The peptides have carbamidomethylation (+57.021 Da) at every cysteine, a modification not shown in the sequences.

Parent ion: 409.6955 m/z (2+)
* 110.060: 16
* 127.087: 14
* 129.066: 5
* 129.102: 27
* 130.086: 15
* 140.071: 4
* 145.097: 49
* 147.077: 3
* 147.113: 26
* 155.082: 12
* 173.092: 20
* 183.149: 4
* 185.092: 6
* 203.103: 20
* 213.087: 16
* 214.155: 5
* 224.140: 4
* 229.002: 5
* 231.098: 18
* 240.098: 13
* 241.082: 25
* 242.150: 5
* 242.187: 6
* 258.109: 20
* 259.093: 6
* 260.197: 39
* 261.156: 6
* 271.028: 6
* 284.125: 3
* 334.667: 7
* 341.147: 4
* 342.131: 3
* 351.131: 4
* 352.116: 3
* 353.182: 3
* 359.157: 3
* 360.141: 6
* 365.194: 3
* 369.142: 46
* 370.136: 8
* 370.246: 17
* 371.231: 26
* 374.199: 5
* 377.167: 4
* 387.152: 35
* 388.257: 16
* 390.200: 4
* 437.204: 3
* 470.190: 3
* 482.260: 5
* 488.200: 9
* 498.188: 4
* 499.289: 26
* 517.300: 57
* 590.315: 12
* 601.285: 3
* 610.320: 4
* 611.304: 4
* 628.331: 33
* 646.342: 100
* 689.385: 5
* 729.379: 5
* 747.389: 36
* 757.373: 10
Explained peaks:
185.092 → b2
Top candidate: SPAQMER (possible, 55%); something else (possible, 45%)
Observed mass: 817.376 Da
Probable second peptide in the scan: ATEEQLK, charge 2, m/z 409.72; its peaks: y1 147.113, b2 173.092, y2 260.197, y3 388.257, y4 517.300, y5 646.342, y6 747.389

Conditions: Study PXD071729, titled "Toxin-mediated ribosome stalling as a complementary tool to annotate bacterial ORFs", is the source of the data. Sample origin: Mycobacterium tuberculosis H37Rv. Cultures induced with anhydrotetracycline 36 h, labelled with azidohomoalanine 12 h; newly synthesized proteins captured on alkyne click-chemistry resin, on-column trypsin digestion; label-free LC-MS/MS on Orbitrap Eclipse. Digestion of the proteins employed trypsin. Run on Orbitrap Eclipse.